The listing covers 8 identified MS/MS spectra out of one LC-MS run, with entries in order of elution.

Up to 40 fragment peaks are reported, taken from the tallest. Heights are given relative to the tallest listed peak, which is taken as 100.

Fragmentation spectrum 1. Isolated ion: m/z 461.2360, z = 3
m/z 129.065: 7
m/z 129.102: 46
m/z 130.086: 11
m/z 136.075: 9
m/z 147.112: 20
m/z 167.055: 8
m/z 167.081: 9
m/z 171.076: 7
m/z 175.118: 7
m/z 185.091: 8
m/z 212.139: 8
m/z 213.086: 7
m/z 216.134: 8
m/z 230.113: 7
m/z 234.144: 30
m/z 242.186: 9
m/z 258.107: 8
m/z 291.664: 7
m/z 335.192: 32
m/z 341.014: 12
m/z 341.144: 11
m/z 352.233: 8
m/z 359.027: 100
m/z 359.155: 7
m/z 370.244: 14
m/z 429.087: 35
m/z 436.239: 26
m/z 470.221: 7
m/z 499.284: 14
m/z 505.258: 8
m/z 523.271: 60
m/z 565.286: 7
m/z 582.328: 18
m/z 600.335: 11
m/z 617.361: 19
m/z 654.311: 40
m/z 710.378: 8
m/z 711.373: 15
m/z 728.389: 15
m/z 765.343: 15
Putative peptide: KLQETQMSTTSK (almost certain, 99%)
Monoisotopic mass: 1380.6919 Da
Protein's organism: Homo sapiens
Stretches of unproven order: K1-L2
Labelled peaks:
m/z 129.065: 7 (n/a)
m/z 129.102: 46 (y1-H2O+)
m/z 130.086: 11 (y1-NH3+)
m/z 136.075: 9 (n/a)
m/z 147.112: 20 (y1+)
m/z 167.055: 8 (n/a)
m/z 167.081: 9 (n/a)
m/z 171.076: 7 (n/a)
m/z 175.118: 7 (n/a)
m/z 185.091: 8 (n/a)
m/z 212.139: 8 (n/a)
m/z 213.086: 7 (n/a)
m/z 216.134: 8 (y2-H2O+)
m/z 230.113: 7 (TQ internal)
m/z 234.144: 30 (y2+)
m/z 242.186: 9 (b2+)
m/z 258.107: 8 (QE internal)
m/z 291.664: 7 (b5-H2O++)
m/z 335.192: 32 (y3+)
m/z 341.014: 12 (n/a)
m/z 341.144: 11 (QET-H2O internal)
m/z 352.233: 8 (b3-H2O+)
m/z 359.027: 100 (n/a)
m/z 359.155: 7 (QET internal)
m/z 370.244: 14 (b3+)
m/z 429.087: 35 (n/a)
m/z 436.239: 26 (y4+)
m/z 470.221: 7 (n/a)
m/z 499.284: 14 (b4+)
m/z 505.258: 8 (y5-H2O+)
m/z 523.271: 60 (y5+)
m/z 565.286: 7 (n/a)
m/z 582.328: 18 (b5-H2O+)
m/z 600.335: 11 (b5+)
m/z 617.361: 19 (n/a)
m/z 654.311: 40 (y6+)
m/z 710.378: 8 (b6-H2O+)
m/z 711.373: 15 (n/a)
m/z 728.389: 15 (b6+)
m/z 765.343: 15 (y7-NH3+)

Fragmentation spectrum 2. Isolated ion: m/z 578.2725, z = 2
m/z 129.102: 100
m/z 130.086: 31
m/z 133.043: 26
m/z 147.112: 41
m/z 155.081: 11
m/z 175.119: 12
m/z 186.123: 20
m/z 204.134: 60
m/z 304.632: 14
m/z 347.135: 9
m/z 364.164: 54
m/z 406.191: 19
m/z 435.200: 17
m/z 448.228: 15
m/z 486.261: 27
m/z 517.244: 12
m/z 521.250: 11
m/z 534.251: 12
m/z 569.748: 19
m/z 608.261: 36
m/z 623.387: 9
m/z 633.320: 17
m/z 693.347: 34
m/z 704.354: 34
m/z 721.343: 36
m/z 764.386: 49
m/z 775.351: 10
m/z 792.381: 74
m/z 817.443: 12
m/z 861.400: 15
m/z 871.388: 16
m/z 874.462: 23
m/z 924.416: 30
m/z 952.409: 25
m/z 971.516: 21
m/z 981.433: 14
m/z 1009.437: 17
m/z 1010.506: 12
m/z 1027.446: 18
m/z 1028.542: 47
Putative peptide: RYQC[Carbamidomethyl]LAC[Carbamidomethyl]GK (almost certain, 99%)
Monoisotopic mass: 1154.5325 Da
Protein's organism: Homo sapiens
Stretches of unproven order: R1-Q3
Labelled peaks:
m/z 129.102: 100 (y1-H2O+)
m/z 130.086: 31 (y1-NH3+)
m/z 133.043: 26 (C(cam) immonium)
m/z 147.112: 41 (y1+)
m/z 155.081: 11 (n/a)
m/z 175.119: 12 (n/a)
m/z 186.123: 20 (n/a)
m/z 204.134: 60 (y2+)
m/z 304.632: 14 (b4++)
m/z 347.135: 9 (y3-NH3+)
m/z 364.164: 54 (y3+)
m/z 406.191: 19 (n/a)
m/z 435.200: 17 (y4+)
m/z 448.228: 15 (b3+)
m/z 486.261: 27 (n/a)
m/z 517.244: 12 (n/a)
m/z 521.250: 11 (n/a)
m/z 534.251: 12 (n/a)
m/z 569.748: 19 (n/a)
m/z 608.261: 36 (b4+)
m/z 623.387: 9 (n/a)
m/z 633.320: 17 (n/a)
m/z 693.347: 34 (a5+)
m/z 704.354: 34 (n/a)
m/z 721.343: 36 (b5+)
m/z 764.386: 49 (a6+)
m/z 775.351: 10 (b6-NH3+)
m/z 792.381: 74 (b6+)
m/z 817.443: 12 (n/a)
m/z 861.400: 15 (n/a)
m/z 871.388: 16 (n/a)
m/z 874.462: 23 (n/a)
m/z 924.416: 30 (a7+)
m/z 952.409: 25 (b7+)
m/z 971.516: 21 (n/a)
m/z 981.433: 14 (a8+)
m/z 1009.437: 17 (b8+)
m/z 1010.506: 12 (n/a)
m/z 1027.446: 18 (n/a)
m/z 1028.542: 47 (n/a)
Likely also present: KGPGLAVQSGDK (2+), giving 186.123 b2+, 406.191 y4+, 534.251 y5+, 623.387 b7+, 633.320 y6+, 704.354 y7+, 817.443 y8+, 874.462 y9+, 971.516 y10+

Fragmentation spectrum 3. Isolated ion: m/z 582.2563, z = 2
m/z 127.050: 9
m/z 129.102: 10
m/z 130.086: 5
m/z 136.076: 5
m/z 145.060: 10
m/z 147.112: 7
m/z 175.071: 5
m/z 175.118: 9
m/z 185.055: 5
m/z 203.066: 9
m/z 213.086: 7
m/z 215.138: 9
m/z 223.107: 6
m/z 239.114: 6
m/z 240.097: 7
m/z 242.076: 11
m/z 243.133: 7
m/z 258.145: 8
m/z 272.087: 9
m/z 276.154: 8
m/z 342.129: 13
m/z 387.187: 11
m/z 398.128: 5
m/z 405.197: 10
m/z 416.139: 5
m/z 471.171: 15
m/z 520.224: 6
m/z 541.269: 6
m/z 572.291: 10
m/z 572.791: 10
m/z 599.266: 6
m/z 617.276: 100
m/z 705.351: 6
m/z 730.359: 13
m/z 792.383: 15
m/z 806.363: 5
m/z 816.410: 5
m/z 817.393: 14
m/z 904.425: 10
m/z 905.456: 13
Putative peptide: GSDSSIPDEEK (almost certain, 99%)
Monoisotopic mass: 1162.4990 Da
Protein's organism: Homo sapiens
Stretches of unproven order: G1-S2
Labelled peaks:
m/z 127.050: 9 (b2-H2O+)
m/z 129.102: 10 (y1-H2O+)
m/z 130.086: 5 (y1-NH3+)
m/z 136.076: 5 (n/a)
m/z 145.060: 10 (b2+)
m/z 147.112: 7 (y1+)
m/z 175.071: 5 (SS internal)
m/z 175.118: 9 (n/a)
m/z 185.055: 5 (SD-H2O internal)
m/z 203.066: 9 (SD internal)
m/z 213.086: 7 (PD internal)
m/z 215.138: 9 (n/a)
m/z 223.107: 6 (n/a)
m/z 239.114: 6 (n/a)
m/z 240.097: 7 (n/a)
m/z 242.076: 11 (b3-H2O+)
m/z 243.133: 7 (n/a)
m/z 258.145: 8 (y2-H2O+)
m/z 272.087: 9 (n/a)
m/z 276.154: 8 (y2+)
m/z 342.129: 13 (PDE internal)
m/z 387.187: 11 (y3-H2O+)
m/z 398.128: 5 (n/a)
m/z 405.197: 10 (y3+)
m/z 416.139: 5 (b5-H2O+)
m/z 471.171: 15 (PDEE internal)
m/z 520.224: 6 (y4+)
m/z 541.269: 6 (n/a)
m/z 572.291: 10 (n/a)
m/z 572.791: 10 (n/a)
m/z 599.266: 6 (y5-H2O+)
m/z 617.276: 100 (y5+)
m/z 705.351: 6 (n/a)
m/z 730.359: 13 (y6+)
m/z 792.383: 15 (n/a)
m/z 806.363: 5 (n/a)
m/z 816.410: 5 (n/a)
m/z 817.393: 14 (y7+)
m/z 904.425: 10 (y8+)
m/z 905.456: 13 (n/a)

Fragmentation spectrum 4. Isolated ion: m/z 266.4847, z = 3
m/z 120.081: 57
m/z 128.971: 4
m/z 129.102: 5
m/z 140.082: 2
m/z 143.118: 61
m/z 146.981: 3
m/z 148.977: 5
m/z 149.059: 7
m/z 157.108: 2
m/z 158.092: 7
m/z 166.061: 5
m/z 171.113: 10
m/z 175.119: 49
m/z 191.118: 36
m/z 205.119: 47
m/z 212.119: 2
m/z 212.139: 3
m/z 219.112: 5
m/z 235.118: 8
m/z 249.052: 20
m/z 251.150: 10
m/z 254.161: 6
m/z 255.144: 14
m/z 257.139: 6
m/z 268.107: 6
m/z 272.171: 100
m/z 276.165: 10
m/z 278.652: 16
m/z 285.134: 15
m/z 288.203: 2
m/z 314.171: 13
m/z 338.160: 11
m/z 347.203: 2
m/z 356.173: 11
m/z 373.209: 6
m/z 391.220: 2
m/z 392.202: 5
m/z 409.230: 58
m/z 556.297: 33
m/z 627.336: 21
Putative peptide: AVAFHPR (almost certain, 99%)
Monoisotopic mass: 796.4344 Da
Protein's organism: Homo sapiens
Stretches of unproven order: A1-V2
Labelled peaks:
m/z 120.081: 57 (F immonium)
m/z 128.971: 4 (n/a)
m/z 129.102: 5 (n/a)
m/z 140.082: 2 (n/a)
m/z 143.118: 61 (a2+)
m/z 146.981: 3 (n/a)
m/z 148.977: 5 (n/a)
m/z 149.059: 7 (n/a)
m/z 157.108: 2 (y1-H2O+)
m/z 158.092: 7 (y1-NH3+)
m/z 166.061: 5 (n/a)
m/z 171.113: 10 (b2+)
m/z 175.119: 49 (y1+)
m/z 191.118: 36 (AF-CO internal)
m/z 205.119: 47 (y3++)
m/z 212.119: 2 (n/a)
m/z 212.139: 3 (n/a)
m/z 219.112: 5 (AF internal)
m/z 235.118: 8 (HP internal)
m/z 249.052: 20 (n/a)
m/z 251.150: 10 (n/a)
m/z 254.161: 6 (y2-H2O+)
m/z 255.144: 14 (y2-NH3+)
m/z 257.139: 6 (FH-CO internal)
m/z 268.107: 6 (n/a)
m/z 272.171: 100 (y2+)
m/z 276.165: 10 (n/a)
m/z 278.652: 16 (y4++)
m/z 285.134: 15 (FH internal)
m/z 288.203: 2 (n/a)
m/z 314.171: 13 (y5++)
m/z 338.160: 11 (n/a)
m/z 347.203: 2 (n/a)
m/z 356.173: 11 (AFH internal)
m/z 373.209: 6 (n/a)
m/z 391.220: 2 (y3-H2O+)
m/z 392.202: 5 (y3-NH3+)
m/z 409.230: 58 (y3+)
m/z 556.297: 33 (y4+)
m/z 627.336: 21 (y5+)

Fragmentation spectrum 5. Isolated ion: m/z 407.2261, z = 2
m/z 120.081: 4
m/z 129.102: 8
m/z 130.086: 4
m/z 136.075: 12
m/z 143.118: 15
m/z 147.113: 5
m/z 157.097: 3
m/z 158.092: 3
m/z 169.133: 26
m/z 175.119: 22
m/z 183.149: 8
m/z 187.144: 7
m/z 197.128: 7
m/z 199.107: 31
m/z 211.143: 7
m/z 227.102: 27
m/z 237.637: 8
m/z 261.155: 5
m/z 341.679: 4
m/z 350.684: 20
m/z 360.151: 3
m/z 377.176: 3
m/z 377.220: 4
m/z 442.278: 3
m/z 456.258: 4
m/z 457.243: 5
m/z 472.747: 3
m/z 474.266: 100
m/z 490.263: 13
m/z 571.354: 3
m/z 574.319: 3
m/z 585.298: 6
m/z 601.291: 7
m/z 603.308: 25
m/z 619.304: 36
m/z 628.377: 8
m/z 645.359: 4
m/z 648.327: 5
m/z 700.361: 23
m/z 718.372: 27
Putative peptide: LPEPTTR (almost certain, 99%)
Monoisotopic mass: 812.4392 Da
Protein's organism: Homo sapiens
Stretches of unproven order: P4-T6
Labelled peaks:
m/z 120.081: 4 (n/a)
m/z 129.102: 8 (n/a)
m/z 130.086: 4 (n/a)
m/z 136.075: 12 (n/a)
m/z 143.118: 15 (n/a)
m/z 147.113: 5 (n/a)
m/z 157.097: 3 (n/a)
m/z 158.092: 3 (y1-NH3+)
m/z 169.133: 26 (n/a)
m/z 175.119: 22 (y1+)
m/z 183.149: 8 (a2+)
m/z 187.144: 7 (n/a)
m/z 197.128: 7 (n/a)
m/z 199.107: 31 (PT internal)
m/z 211.143: 7 (b2+)
m/z 227.102: 27 (PE internal)
m/z 237.637: 8 (y4++)
m/z 261.155: 5 (n/a)
m/z 341.679: 4 (y6-H2O++)
m/z 350.684: 20 (y6++)
m/z 360.151: 3 (n/a)
m/z 377.176: 3 (n/a)
m/z 377.220: 4 (n/a)
m/z 442.278: 3 (n/a)
m/z 456.258: 4 (y4-H2O+)
m/z 457.243: 5 (y4-NH3+)
m/z 472.747: 3 (n/a)
m/z 474.266: 100 (y4+)
m/z 490.263: 13 (n/a)
m/z 571.354: 3 (n/a)
m/z 574.319: 3 (n/a)
m/z 585.298: 6 (y5-H2O+)
m/z 601.291: 7 (n/a)
m/z 603.308: 25 (y5+)
m/z 619.304: 36 (n/a)
m/z 628.377: 8 (n/a)
m/z 645.359: 4 (n/a)
m/z 648.327: 5 (n/a)
m/z 700.361: 23 (y6+)
m/z 718.372: 27 (n/a)

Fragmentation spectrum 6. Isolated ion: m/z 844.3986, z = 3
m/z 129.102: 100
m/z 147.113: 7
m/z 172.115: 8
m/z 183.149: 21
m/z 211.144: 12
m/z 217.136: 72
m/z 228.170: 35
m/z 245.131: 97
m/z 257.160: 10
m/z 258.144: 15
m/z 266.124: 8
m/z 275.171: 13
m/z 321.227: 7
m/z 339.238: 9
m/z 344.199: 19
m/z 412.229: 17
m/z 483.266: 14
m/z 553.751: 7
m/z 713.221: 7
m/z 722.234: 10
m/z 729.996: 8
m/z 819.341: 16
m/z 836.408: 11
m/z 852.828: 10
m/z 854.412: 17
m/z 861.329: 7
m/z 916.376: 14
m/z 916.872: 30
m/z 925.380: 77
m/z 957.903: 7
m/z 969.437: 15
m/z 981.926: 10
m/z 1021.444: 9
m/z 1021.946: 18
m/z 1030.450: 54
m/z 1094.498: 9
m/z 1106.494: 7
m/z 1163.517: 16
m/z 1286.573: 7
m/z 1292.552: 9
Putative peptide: MLVKPLPDSEEEGHDNQEAHQK (almost certain, 99%)
Monoisotopic mass: 2530.1758 Da
Protein's organism: Homo sapiens
Stretches of unproven order: M1-L2, P7-D8, S9-E11, N16-E18
Labelled peaks:
m/z 129.102: 100 (y1-H2O+)
m/z 147.113: 7 (y1+)
m/z 172.115: 8 (n/a)
m/z 183.149: 21 (PL-CO internal)
m/z 211.144: 12 (PL internal)
m/z 217.136: 72 (a2+)
m/z 228.170: 35 (VK internal)
m/z 245.131: 97 (b2+)
m/z 257.160: 10 (y2-H2O+)
m/z 258.144: 15 (y2-NH3+)
m/z 266.124: 8 (HQ internal)
m/z 275.171: 13 (y2+)
m/z 321.227: 7 (n/a)
m/z 339.238: 9 (KPL internal)
m/z 344.199: 19 (b3+)
m/z 412.229: 17 (y3+)
m/z 483.266: 14 (y4+)
m/z 553.751: 7 (y9++)
m/z 713.221: 7 (n/a)
m/z 722.234: 10 (n/a)
m/z 729.996: 8 (y19+++)
m/z 819.341: 16 (y14++)
m/z 836.408: 11 (n/a)
m/z 852.828: 10 (n/a)
m/z 854.412: 17 (y7+)
m/z 861.329: 7 (n/a)
m/z 916.376: 14 (y16-H2O++)
m/z 916.872: 30 (y16-NH3++)
m/z 925.380: 77 (y16++)
m/z 957.903: 7 (n/a)
m/z 969.437: 15 (y8+)
m/z 981.926: 10 (y17++)
m/z 1021.444: 9 (y18-H2O++)
m/z 1021.946: 18 (y18-H2O++ 13C)
m/z 1030.450: 54 (y18++)
m/z 1094.498: 9 (y19++)
m/z 1106.494: 7 (y9+)
m/z 1163.517: 16 (y10+)
m/z 1286.573: 7 (n/a)
m/z 1292.552: 9 (y11+)

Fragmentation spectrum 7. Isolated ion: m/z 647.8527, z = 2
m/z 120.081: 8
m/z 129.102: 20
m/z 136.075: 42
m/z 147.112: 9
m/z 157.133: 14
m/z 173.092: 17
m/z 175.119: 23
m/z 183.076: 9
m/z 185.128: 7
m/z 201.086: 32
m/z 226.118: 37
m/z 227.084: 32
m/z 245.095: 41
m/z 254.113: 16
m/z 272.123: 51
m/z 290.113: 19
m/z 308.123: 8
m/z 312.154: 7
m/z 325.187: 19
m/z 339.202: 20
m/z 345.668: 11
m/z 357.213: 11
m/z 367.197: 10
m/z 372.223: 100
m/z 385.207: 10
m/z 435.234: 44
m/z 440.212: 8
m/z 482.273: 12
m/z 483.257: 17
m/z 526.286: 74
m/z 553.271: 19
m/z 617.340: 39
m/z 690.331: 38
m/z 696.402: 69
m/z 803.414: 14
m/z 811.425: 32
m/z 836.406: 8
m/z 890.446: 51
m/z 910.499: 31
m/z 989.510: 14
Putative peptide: EAAIVDPVQPQK (almost certain, 99%)
Monoisotopic mass: 1293.6929 Da
Protein's organism: Homo sapiens
Stretches of unproven order: E1-A2, P7-Q9, P10-Q11
Labelled peaks:
m/z 120.081: 8 (n/a)
m/z 129.102: 20 (y1-H2O+)
m/z 136.075: 42 (n/a)
m/z 147.112: 9 (y1+)
m/z 157.133: 14 (n/a)
m/z 173.092: 17 (a2+)
m/z 175.119: 23 (n/a)
m/z 183.076: 9 (b2-H2O+)
m/z 185.128: 7 (n/a)
m/z 201.086: 32 (b2+)
m/z 226.118: 37 (n/a)
m/z 227.084: 32 (n/a)
m/z 245.095: 41 (n/a)
m/z 254.113: 16 (b3-H2O+)
m/z 272.123: 51 (b3+)
m/z 290.113: 19 (n/a)
m/z 308.123: 8 (n/a)
m/z 312.154: 7 (VDP internal)
m/z 325.187: 19 (PVQ internal)
m/z 339.202: 20 (n/a)
m/z 345.668: 11 (n/a)
m/z 357.213: 11 (a4+)
m/z 367.197: 10 (b4-H2O+)
m/z 372.223: 100 (y3+)
m/z 385.207: 10 (b4+)
m/z 435.234: 44 (n/a)
m/z 440.212: 8 (DPVQ internal)
m/z 482.273: 12 (y4-H2O+)
m/z 483.257: 17 (y4-NH3+)
m/z 526.286: 74 (n/a)
m/z 553.271: 19 (n/a)
m/z 617.340: 39 (n/a)
m/z 690.331: 38 (n/a)
m/z 696.402: 69 (y6+)
m/z 803.414: 14 (n/a)
m/z 811.425: 32 (y7+)
m/z 836.406: 8 (n/a)
m/z 890.446: 51 (n/a)
m/z 910.499: 31 (y8+)
m/z 989.510: 14 (n/a)

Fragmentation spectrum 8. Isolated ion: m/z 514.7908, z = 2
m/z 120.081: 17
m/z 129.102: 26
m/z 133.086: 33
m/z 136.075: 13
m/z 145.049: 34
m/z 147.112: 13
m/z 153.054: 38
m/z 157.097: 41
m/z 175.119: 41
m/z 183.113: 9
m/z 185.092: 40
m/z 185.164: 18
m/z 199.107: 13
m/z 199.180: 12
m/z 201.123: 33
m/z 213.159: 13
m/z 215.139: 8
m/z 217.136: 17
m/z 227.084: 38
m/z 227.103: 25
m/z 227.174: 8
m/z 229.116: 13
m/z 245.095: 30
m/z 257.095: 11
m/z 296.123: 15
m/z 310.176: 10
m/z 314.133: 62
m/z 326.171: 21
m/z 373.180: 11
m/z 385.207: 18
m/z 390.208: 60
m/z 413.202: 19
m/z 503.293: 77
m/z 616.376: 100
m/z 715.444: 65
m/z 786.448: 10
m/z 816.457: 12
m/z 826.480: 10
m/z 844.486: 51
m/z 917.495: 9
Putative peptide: SPEVLLGSAR (almost certain, 99%)
Monoisotopic mass: 1027.5662 Da
Protein's organism: Homo sapiens
Stretches of unproven order: S1-P2, G7-A9
Labelled peaks:
m/z 120.081: 17 (n/a)
m/z 129.102: 26 (n/a)
m/z 133.086: 33 (n/a)
m/z 136.075: 13 (n/a)
m/z 145.049: 34 (n/a)
m/z 147.112: 13 (n/a)
m/z 153.054: 38 (n/a)
m/z 157.097: 41 (a2+)
m/z 175.119: 41 (y1+)
m/z 183.113: 9 (n/a)
m/z 185.092: 40 (b2+)
m/z 185.164: 18 (VL-CO internal)
m/z 199.107: 13 (PE-CO internal)
m/z 199.180: 12 (LL-CO internal)
m/z 201.123: 33 (EV-CO internal)
m/z 213.159: 13 (VL internal)
m/z 215.139: 8 (n/a)
m/z 217.136: 17 (n/a)
m/z 227.084: 38 (n/a)
m/z 227.103: 25 (PE internal)
m/z 227.174: 8 (LL internal)
m/z 229.116: 13 (EV internal)
m/z 245.095: 30 (n/a)
m/z 257.095: 11 (n/a)
m/z 296.123: 15 (b3-H2O+)
m/z 310.176: 10 (n/a)
m/z 314.133: 62 (b3+)
m/z 326.171: 21 (PEV internal)
m/z 373.180: 11 (y4-NH3+)
m/z 385.207: 18 (a4+)
m/z 390.208: 60 (y4+)
m/z 413.202: 19 (b4+)
m/z 503.293: 77 (y5+)
m/z 616.376: 100 (y6+)
m/z 715.444: 65 (y7+)
m/z 786.448: 10 (n/a)
m/z 816.457: 12 (n/a)
m/z 826.480: 10 (y8-H2O+)
m/z 844.486: 51 (y8+)
m/z 917.495: 9 (n/a)

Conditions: The sample was obtained from Homo sapiens. Sample conditions: strain: Flp-In 293 T-REx; material: cells; genotype: BirA*-GR3KR SUMOylation-deficient glucocorticoid receptor (K277,293,703R), tetracycline-inducible; treatment: dexamethasone; time: 6 h; extract: Strep-Tactin biotin pull-down. Proteins were subjected to digestion with trypsin. Instrument: LTQ Orbitrap Elite; fragmentation: HCD.